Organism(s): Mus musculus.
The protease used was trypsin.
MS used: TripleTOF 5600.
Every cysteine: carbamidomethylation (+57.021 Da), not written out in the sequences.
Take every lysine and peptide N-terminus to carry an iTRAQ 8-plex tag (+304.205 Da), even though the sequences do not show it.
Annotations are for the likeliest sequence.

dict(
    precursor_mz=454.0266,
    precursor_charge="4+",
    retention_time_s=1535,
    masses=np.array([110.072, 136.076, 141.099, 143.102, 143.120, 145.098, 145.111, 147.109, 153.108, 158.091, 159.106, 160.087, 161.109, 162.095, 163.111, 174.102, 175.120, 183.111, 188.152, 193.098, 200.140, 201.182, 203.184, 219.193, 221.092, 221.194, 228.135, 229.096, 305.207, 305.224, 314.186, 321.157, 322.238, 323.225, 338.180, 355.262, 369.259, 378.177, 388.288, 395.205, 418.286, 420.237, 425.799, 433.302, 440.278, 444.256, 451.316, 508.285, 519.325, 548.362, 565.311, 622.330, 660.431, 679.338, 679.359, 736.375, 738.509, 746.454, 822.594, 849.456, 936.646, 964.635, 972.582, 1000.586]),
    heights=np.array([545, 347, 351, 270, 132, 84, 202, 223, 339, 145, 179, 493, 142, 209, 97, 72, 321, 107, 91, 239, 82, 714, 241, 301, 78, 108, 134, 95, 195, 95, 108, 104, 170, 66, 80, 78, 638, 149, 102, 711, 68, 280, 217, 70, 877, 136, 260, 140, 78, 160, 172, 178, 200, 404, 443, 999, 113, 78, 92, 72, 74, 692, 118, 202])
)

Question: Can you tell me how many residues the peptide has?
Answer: Number of residues: 12.

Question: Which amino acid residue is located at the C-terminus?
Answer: Arginine, symbol R.

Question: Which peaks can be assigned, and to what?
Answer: {"136.076": "Imm-Y", "158.091": "y(1)-17", "175.120": "y(1)", "228.135": "internal-IGG", "321.157": "y(2)-17", "338.180": "y(2)", "369.259": "b(1)(2+)", "378.177": "y(3)-17", "395.205": "y(3)", "425.799": "b(2)(2+)", "508.285": "y(4)", "565.311": "y(5)", "622.330": "y(6)", "679.359": "y(7)", "736.375": "y(8)", "822.594": "a(2)", "849.456": "y(9)", "936.646": "a(3)", "964.635": "b(3)"}

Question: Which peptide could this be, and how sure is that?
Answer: KLNIGGGGLGYR - 99%

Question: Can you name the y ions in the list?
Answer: y1, y2, y3, y4, y5, y6, y7, y8 and y9.

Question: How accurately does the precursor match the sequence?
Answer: The computed m/z is 454.0281; the error is therefore -3.2 ppm.